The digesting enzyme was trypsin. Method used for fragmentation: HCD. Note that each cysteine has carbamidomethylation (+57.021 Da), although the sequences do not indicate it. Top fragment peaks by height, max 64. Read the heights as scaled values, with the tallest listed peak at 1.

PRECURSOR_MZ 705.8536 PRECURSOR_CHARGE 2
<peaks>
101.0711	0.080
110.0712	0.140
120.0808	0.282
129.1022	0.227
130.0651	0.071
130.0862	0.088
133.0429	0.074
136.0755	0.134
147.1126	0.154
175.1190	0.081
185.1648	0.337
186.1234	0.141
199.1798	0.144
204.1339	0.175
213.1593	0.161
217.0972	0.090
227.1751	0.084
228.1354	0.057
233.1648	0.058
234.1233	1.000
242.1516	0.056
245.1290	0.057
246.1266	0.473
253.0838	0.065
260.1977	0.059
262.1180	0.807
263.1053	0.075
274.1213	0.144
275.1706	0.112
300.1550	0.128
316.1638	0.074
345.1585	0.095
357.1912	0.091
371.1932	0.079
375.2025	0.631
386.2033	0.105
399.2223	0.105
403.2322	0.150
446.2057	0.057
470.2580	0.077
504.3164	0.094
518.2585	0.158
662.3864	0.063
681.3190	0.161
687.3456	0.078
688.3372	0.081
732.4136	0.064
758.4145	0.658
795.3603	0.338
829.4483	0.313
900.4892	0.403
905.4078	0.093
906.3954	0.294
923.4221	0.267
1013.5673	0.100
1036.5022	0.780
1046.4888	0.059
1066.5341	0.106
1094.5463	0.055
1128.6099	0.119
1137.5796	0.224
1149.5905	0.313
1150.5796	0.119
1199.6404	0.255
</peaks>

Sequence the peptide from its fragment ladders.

Precursor m/z = 705.8536, charge = 2+, neutral mass = 1409.693 Da.

The y-ion series, read from the C-terminus, with a start of 19.018 (water plus a proton):
y1 147.1126: +128.0948 = K
y2 204.1339: +57.0213 = G
y3 275.1706: +71.0367 = A
y4 403.2322: +128.0616 = Q
y5 518.2585: +115.0263 = D
y6 681.3190: +163.0605 = Y
y7 795.3603: +114.0413 = N
y8 923.4221: +128.0618 = Q
y9 1036.5022: +113.0801 = L/I
y10 1149.5905: +113.0883 = L/I
From the last y ion to the whole peptide (MH+): 261.11 = tentatively F + N, order unknown

b-ion ladder, read starting at the N-terminus, from a single proton (1.007):
b2 262.1180: +261.1107 = tentatively F + N, order unknown
b3 375.2025: +113.0845 = L/I

So far the sequence reads <261.1107>LLQNYDQAGK, with masses in place of the unread parts. Each L may be isoleucine.

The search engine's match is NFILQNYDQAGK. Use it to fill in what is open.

NF accounts for the 261.1107 gap (calc. 261.111).
Calculated mass 1409.694 Da; observed 1409.693 Da.

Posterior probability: 99%
Labelled peaks: y1 = 147.1126, y2 = 204.1339, y3 = 275.1706, y4 = 403.2322, y5 = 518.2585, y6 = 681.3190, y7 = 795.3603, y8 = 923.4221, y9 = 1036.5022, y10 = 1149.5905, b2 = 262.1180, b3 = 375.2025, y1-18 = 129.1022, y1-17 = 130.0862, y2-18 = 186.1234, y4-17 = 386.2033, y8-18 = 905.4078, y8-17 = 906.3954, b3-18 = 357.1912, a2 = 234.1233, internal IL-28 = 199.1798, internal IL = 227.1751, internal LQ = 242.1516, Q immonium = 101.0711, F immonium = 120.0808, Y immonium = 136.0755